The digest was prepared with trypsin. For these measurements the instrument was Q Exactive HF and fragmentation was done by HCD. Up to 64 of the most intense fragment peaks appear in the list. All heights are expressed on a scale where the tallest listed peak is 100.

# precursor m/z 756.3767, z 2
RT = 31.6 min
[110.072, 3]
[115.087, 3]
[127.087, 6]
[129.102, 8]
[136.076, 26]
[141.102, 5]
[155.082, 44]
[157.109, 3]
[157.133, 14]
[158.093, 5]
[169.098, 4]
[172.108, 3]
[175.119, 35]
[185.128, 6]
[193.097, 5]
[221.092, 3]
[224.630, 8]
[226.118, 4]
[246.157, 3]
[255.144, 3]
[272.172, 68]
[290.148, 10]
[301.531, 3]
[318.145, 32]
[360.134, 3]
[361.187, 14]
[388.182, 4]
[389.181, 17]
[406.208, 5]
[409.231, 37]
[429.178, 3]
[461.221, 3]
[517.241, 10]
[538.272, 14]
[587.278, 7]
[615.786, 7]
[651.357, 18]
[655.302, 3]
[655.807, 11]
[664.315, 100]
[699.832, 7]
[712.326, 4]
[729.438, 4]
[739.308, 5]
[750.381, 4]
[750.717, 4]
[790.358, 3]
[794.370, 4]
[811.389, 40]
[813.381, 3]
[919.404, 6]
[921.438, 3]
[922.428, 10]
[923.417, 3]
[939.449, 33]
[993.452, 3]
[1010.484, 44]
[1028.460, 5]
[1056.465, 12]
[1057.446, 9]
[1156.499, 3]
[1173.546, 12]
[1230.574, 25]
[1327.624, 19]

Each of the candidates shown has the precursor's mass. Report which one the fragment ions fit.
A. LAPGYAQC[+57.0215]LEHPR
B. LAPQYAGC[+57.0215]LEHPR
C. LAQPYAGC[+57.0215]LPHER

A.

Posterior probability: 99%
Matched peaks: 664.315 is y11++, 272.172 is y2+, 1010.484 is y8+, 155.082 is internal-PG, 811.389 is y6+, 409.231 is y3+, 175.119 is y1+, 939.449 is y7+, 318.145 is internal-PGY, 136.076 is imm. Y, 1230.574 is y10+, 1327.624 is y11+, 651.357 is y5+, 389.181 is internal-APGY, 157.133 is a2+, 538.272 is y4+, 1173.546 is y9+, 655.807 is y11-NH3++, 922.428 is y7-NH3+, 517.241 is internal-PGYAQ, 615.786 is y10++, 587.278 is y9++, 699.832 is y12++, 127.087 is internal-PG-CO, 185.128 is b2+, 193.097 is internal-GY-CO, 141.102 is internal-AP-CO, 158.093 is y1-NH3+, 169.098 is internal-AP, 226.118 is internal-APG, 993.452 is y8-NH3+, 255.144 is y2-NH3+, 921.438 is y7-H2O+, 110.072 is imm. H, 157.109 is y1-H2O+, 461.221 is y7-H2O++, 221.092 is internal-GY, 360.134 is internal-AQC[+57.0215]